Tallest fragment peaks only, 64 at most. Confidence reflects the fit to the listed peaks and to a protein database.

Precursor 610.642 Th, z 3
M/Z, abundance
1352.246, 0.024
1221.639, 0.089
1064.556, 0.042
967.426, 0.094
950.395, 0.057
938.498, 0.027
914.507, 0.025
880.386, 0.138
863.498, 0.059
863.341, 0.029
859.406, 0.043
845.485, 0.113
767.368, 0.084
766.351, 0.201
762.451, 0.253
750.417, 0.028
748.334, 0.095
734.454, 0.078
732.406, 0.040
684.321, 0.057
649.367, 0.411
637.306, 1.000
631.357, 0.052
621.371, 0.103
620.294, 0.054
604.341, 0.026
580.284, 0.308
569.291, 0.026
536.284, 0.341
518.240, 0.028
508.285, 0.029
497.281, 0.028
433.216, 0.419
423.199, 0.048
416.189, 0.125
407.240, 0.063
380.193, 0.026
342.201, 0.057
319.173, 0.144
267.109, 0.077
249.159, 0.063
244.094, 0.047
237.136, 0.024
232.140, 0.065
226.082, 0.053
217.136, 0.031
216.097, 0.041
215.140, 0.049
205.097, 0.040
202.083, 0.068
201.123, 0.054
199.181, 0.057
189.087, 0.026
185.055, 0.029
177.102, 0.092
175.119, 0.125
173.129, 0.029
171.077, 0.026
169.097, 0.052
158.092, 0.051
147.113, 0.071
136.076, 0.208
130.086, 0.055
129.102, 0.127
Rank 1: IGVHELLTSNEGFNSGR, probability 99%
Mods: none
Theoretical neutral mass: 1828.9068 Da
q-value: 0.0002
Observed mass: 1828.904 Da
Peak identities: 637.306 (y6+), 433.216 (y4+), 649.367 (b6+), 536.284 (b5+), 580.284 (y5+), 762.451 (b7+), 766.351 (y7+), 319.173 (y3+), 880.386 (y8+), 175.119 (y1+), 416.189 (y4-NH3+), 845.485 (b8-H2O+), 621.371 (a6+), 748.334 (y7-H2O+), 967.426 (y9+), 177.102 (internal GF-CO), 734.454 (a7+), 267.109 (internal HE), 202.083 (internal SN), 232.140 (y2+), 407.240 (b4+), 863.498 (b8+), 950.395 (y9-NH3+), 226.082 (internal NE-H2O), 631.357 (b6-H2O+), 158.092 (y1-NH3+), 215.140 (internal LT), 423.199 (internal GVHE), 244.094 (internal NE), 216.097 (internal NE-CO), 205.097 (internal GF), 508.285 (a5+), 380.193 (internal HEL), 171.077 (internal TS-H2O), 189.087 (internal TS), 237.136 (internal VH)

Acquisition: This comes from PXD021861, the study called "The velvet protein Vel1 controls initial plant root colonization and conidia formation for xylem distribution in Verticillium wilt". Sample from Verticillium dahliae JR2. Sample details: strain: JR2; material: mycelium; medium: potato dextrose medium; time: 72 h growth; extract: GFP-Trap affinity pull-down. Protease for the digest: trypsin. Instrument | Q Exactive HF. Fragment m/z values are singly charged equivalents where a charge could be assigned, and as recorded otherwise.